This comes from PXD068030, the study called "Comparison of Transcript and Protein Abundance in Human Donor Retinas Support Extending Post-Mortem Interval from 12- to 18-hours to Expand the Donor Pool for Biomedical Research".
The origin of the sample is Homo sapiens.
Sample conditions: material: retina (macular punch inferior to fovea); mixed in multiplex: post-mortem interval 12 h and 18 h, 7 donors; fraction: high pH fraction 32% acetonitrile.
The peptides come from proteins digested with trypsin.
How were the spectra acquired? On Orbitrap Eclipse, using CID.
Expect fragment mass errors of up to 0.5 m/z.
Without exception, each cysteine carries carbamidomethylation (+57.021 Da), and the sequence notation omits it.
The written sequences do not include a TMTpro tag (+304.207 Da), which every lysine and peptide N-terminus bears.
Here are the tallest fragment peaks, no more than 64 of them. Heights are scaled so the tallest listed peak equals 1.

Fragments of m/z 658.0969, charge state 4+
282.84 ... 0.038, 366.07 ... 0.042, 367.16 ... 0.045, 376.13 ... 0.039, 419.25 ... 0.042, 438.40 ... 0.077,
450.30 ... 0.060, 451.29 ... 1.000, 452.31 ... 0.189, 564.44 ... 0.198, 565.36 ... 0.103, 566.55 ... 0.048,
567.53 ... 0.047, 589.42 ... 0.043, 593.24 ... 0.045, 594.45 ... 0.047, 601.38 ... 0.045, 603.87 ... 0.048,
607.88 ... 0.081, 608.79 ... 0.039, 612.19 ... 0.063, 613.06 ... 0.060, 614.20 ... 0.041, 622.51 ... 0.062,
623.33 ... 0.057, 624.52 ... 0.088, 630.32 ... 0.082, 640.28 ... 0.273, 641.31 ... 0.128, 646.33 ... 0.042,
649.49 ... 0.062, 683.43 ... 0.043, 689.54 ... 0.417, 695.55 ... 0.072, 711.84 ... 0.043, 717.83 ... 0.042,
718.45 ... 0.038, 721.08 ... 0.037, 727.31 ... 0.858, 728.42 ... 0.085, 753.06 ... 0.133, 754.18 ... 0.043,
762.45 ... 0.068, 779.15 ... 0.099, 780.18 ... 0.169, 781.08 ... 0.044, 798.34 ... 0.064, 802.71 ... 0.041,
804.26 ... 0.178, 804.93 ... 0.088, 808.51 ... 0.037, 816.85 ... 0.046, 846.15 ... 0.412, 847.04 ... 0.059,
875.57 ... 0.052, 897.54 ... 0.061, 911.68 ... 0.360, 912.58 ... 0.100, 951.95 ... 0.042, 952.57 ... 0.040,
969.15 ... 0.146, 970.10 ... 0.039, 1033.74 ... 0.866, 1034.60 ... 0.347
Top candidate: LFQDMLHSIDWMDEIK
Est. probability: 0.99
Elemental formula: C107[13C]14H187N23[15N]4O33S2
Calculated mass: 2628.3577 Da
Mass error: +0.3 ppm
Explained intensity: 42%
From protein: Spectrin beta chain, erythrocytic (SPTB, P11277)
Protein's organism: Homo sapiens
Observed mass: 2628.358 Da
Stretches of unproven order: L1-H7, S8-I9, W11-E14
Peak assignments: 451.29 is y1, 452.31 is y1 M+1, 564.44 is y2, 630.32 is b8-NH3^2+ or b8-H2O^2+, 695.55 is b9^2+, 721.08 is y9^2+, 753.06 is b10^2+, 846.15 is y11^2+ or b11^2+, 911.68 is y12^2+ or b12^2+, 969.15 is y13^2+ or b13^2+, 1033.74 is b14^2+